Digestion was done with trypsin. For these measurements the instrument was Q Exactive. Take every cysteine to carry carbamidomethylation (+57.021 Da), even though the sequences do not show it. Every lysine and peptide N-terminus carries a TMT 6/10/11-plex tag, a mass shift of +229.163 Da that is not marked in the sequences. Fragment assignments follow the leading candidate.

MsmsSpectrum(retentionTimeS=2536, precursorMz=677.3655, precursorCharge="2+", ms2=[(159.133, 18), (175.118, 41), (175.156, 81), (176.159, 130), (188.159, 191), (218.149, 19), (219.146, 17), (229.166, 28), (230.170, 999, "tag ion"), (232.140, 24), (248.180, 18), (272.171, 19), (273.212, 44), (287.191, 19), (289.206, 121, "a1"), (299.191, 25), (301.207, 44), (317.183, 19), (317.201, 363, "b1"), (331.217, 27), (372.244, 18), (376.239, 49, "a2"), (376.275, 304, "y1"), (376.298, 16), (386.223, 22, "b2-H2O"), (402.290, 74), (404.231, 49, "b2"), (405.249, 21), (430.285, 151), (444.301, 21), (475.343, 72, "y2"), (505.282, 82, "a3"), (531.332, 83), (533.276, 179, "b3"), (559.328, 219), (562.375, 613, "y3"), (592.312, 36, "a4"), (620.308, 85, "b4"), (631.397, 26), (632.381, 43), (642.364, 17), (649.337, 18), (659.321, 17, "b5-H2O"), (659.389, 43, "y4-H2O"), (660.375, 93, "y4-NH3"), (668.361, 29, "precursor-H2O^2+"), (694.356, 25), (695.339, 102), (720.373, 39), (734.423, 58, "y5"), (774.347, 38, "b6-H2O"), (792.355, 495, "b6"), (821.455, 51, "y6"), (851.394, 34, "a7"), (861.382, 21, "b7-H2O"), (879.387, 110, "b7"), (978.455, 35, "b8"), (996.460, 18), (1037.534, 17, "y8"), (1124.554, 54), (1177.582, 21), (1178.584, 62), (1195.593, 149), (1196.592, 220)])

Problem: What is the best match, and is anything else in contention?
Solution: {"SSESGN[Deamidated]SVK": "99%"}

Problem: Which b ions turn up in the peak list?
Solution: b1, b2, b3, b4, b6, b7 and b8.